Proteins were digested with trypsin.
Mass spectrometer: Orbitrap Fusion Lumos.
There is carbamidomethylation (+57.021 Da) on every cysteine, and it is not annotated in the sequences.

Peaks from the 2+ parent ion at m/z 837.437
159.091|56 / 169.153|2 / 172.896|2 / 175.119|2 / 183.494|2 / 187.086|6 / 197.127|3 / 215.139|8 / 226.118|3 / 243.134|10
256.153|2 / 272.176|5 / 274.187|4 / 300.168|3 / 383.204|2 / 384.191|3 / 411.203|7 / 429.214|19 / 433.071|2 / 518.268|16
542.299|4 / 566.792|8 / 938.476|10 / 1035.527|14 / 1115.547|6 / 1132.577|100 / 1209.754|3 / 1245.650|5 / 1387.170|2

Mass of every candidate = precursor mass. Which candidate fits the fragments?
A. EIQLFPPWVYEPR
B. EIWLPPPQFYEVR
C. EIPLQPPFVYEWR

B, namely EIWLPPPQFYEVR.

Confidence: 99%
Interpreted peaks: W immonium = 159.09, y1 = 175.12, a2 = 215.14, int. PQ = 226.12, b2 = 243.13, int. IW-CO = 272.18, y2 = 274.19, int. IW = 300.17, b3-H2O = 411.20, b3 = 429.21, y8++ = 518.27, b4 = 542.30, y9++ = 566.79, y7 = 938.48, y8 = 1035.53, y9-NH3 = 1115.55, y9 = 1132.58, y10 = 1245.65